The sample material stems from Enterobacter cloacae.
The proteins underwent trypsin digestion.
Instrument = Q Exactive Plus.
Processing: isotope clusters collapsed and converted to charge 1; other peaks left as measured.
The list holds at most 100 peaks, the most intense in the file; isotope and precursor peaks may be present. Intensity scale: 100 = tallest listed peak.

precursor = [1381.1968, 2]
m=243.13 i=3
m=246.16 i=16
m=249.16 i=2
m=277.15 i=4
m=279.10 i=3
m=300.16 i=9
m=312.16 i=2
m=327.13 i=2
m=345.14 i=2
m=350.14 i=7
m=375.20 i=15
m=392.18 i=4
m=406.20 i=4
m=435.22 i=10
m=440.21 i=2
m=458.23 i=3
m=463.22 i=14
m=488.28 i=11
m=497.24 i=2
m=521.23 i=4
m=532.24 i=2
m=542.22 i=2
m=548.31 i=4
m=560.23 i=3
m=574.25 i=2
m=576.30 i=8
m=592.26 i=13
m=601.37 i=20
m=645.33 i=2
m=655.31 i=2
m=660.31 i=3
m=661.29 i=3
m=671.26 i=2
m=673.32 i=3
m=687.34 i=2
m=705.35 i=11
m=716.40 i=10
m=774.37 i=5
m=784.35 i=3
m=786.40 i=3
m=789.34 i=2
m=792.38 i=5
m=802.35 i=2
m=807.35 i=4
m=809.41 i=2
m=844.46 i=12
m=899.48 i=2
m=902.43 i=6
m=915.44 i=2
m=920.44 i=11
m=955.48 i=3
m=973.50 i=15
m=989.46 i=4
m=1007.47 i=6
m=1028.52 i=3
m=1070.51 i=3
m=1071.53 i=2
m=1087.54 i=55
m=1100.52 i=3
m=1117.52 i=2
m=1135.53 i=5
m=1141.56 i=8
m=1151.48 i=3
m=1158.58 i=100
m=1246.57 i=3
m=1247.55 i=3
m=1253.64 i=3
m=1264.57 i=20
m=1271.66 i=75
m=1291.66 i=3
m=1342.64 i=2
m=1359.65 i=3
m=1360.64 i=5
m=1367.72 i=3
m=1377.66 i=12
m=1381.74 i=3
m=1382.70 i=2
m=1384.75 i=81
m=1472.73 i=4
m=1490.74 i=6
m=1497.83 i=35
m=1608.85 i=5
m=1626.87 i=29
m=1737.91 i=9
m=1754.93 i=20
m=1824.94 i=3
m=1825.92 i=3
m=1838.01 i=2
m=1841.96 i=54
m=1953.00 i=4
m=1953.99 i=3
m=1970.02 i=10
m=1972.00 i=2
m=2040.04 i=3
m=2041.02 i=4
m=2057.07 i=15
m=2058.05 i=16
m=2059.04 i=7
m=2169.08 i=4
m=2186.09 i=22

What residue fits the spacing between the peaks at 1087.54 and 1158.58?
The match is alanine (A): gap 71.04, residue mass 71.04.

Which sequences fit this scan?
IADYLESQSQEILLANEQDLLEAR
Assignment confidence: confident
Close rivals: nothing close

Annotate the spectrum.
243.13: int LE | 246.16: y2+ | 249.16: int YL-CO | 277.15: int YL | 279.10: int DY | 300.16: b3+ | 327.13: int ESQ-H2O | 345.14: int ESQ | 350.14: int ADY | 375.20: y3+ | 392.18: int DYL | 406.20: int YLE | 435.22: a4+ | 458.23: int LESQ | 463.22: b4+ | 488.28: y4+ | 521.23: int DYLE | 548.31: a5+ | 576.30: b5+ | 601.37: y5+ | 687.34: b6-H2O+ | 705.35: b6+ | 716.40: y6+ | 774.37: b7-H2O+ | 792.38: b7+ | 844.46: y7+ | 902.43: b8-H2O+ | 920.44: b8+ | 955.48: y8-H2O+ | 973.50: y8+ | 989.46: b9-H2O+ | 1007.47: b9+ | 1070.51: y9-NH3+ | 1087.54: y9+ | 1117.52: b10-H2O+ | 1135.53: b10+ | 1141.56: y10-NH3+ | 1158.58: y10+ | 1246.57: b11-H2O+ | 1247.55: b11-NH3+ | 1253.64: y11-H2O+ | 1264.57: b11+ | 1271.66: y11+ | 1359.65: b12-H2O+ | 1360.64: b12-H2O+ 13C | 1367.72: y12-NH3+ | 1377.66: b12+ | 1384.75: y12+ | 1472.73: b13-H2O+ | 1490.74: b13+ | 1497.83: y13+ | 1608.85: y14-H2O+ | 1626.87: y14+ | 1737.91: y15-NH3+ | 1754.93: y15+ | 1824.94: y16-NH3+ | 1841.96: y16+ | 1953.00: y17-NH3+ | 1953.99: y17-NH3+ 13C | 1970.02: y17+ | 2040.04: y18-NH3+ | 2057.07: y18+ | 2169.08: y19-NH3+ | 2186.09: y19+

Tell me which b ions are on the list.
b3, b4, b5, b6, b7, b8, b9, b10, b11, b12 and b13.

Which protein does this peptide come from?
Gamma-glutamyl phosphate reductase (proA, A0AAW6NWX2), residues 31 to 54.

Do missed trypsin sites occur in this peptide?
No site was missed.